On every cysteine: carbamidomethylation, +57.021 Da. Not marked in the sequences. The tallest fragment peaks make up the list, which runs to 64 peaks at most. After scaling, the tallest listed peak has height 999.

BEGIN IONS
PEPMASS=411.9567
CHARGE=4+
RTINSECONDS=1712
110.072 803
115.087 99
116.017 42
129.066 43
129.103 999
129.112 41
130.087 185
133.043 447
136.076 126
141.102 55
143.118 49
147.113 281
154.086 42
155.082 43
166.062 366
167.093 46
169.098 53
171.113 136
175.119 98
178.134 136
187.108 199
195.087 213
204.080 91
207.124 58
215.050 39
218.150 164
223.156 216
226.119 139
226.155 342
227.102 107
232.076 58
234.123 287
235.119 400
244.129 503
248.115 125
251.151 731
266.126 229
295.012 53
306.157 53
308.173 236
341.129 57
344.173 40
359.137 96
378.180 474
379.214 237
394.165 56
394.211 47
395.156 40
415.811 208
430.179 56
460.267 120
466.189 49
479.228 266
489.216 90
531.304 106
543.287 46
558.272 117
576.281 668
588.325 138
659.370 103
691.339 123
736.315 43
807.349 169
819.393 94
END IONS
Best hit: LHGAPKPHACPTCAK [0.99]
Precursor mass error: -2.9 ppm; Explained intensity: 57%; Bonds covered: 9 of 14; From protein: Zinc finger and BTB domain-containing protein 48 (ZBTB48, P10074); Protein positions: 400-414; Observed mass: 1643.798 Da; Residues the ladder does not order: L1-H2, A4-H8
Ion assignments: immonium H = 110.072; y(1)-H2O = 129.103; y(1)-NH3 = 130.087; immonium C(cam) = 133.043; y(1) = 147.113; y(2) = 218.150; a(2) = 223.156; int. GAP = 226.119; b(2) = 251.151; int. HGA = 266.126; int. PHA = 306.157; b(3) = 308.173; int. CPT-H2O = 341.129; int. CPT = 359.137; y(3) = 378.180; int. PKPH = 460.267; int. PHAC = 466.189; y(4) = 479.228; int. PKPHA = 531.304; y(5)-H2O = 558.272; y(5) = 576.281; int. PKPHAC = 691.339; y(6) = 736.315; y(7) = 807.349

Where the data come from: Organism of origin: Homo sapiens. Recorded for this sample: strain: HEK293T; material: cells; method: Q Exactive, data-dependent MS/MS. Digest: trypsin. Fragmentation method: HCD.